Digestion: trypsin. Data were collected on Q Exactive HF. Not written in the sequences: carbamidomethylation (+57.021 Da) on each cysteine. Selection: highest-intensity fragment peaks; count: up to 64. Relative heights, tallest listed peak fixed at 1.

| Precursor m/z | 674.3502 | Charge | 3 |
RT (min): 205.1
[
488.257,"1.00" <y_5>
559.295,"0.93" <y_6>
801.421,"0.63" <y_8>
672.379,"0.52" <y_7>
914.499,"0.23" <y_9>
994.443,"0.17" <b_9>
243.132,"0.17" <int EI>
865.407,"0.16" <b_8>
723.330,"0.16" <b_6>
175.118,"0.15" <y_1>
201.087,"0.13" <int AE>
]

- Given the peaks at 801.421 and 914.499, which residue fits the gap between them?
  The gap is 113.078, which matches leucine or isoleucine (L/I), residue mass 113.084.

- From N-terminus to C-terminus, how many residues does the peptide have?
  19 residues in total.

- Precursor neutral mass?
  M = (m/z − 1.00728) × 3 = 2020.029 Da.

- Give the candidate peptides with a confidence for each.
  * AVM(ox)EYLAAEILELAGNAAR - 0.99

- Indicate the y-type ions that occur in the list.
  y1, y5, y6, y7, y8 and y9.

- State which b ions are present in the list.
  b6, b8 and b9.